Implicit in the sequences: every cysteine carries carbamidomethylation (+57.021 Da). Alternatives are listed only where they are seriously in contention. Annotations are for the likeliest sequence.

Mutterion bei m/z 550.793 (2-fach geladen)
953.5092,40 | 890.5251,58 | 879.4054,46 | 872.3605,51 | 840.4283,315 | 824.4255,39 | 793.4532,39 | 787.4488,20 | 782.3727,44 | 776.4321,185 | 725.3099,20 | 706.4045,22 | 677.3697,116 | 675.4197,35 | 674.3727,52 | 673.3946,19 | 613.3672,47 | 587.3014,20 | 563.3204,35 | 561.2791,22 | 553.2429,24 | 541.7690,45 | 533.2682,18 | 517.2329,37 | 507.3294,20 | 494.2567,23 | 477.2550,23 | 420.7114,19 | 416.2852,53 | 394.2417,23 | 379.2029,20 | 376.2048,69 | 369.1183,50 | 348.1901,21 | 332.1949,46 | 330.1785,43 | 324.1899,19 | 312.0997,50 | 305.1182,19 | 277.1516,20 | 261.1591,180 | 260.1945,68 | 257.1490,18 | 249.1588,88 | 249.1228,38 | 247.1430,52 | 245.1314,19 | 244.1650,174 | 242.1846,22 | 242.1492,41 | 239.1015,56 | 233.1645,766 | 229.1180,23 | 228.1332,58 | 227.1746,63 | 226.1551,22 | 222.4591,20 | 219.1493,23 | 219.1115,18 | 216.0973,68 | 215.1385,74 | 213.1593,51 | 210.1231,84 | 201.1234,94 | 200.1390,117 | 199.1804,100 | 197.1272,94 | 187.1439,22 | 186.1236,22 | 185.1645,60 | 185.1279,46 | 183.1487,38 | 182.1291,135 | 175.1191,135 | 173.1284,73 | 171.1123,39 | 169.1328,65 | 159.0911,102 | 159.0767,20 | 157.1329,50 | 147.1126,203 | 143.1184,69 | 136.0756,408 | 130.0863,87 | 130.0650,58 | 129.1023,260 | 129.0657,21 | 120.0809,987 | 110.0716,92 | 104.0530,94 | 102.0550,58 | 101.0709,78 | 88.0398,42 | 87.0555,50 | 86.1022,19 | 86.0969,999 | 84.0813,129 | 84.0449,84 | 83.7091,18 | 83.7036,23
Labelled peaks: 147.1126 = y1 | 260.1945 = y2 | 416.2852 = y4 | 563.3204 = y5 | 677.3697 = y6 | 840.4283 = y7 | 420.7114 = y7++ | 953.5092 = y8 | 477.2550 = y8++ | 261.1591 = b2 | 129.1023 = y1-H2O | 130.0863 = y1-NH3 | 242.1846 = y2-H2O | 613.3672 = y6-CH4SO | 776.4321 = y7-CH4SO | 233.1645 = a2 | 185.1645 = int(VL-CO) | 213.1593 = int(VL) | 249.1588 = int(LY-CO) | 277.1516 = int(LY) | 84.0813 = Imm-K-NH3 | 86.0969 = Imm-L/I | 87.0555 = Imm-N | 104.0530 = Imm-M | 120.0809 = Imm-F | 136.0756 = Imm-Y
Peptide: FLYNM(ox)GVLK (0.99)
Elemental formula: C52H81N11O13S
Share of listed intensity explained: 60%
From protein: Uncharacterized protein (PSYICH_LOCUS1579, A0A9P0CEA1)
Residues: 287-295
Organism: Psylliodes chrysocephalus

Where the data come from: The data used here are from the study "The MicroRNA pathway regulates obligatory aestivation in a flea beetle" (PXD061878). The sample was prepared from Psylliodes chrysocephalus. Digestion protease: trypsin. Acquired on Q Exactive with HCD.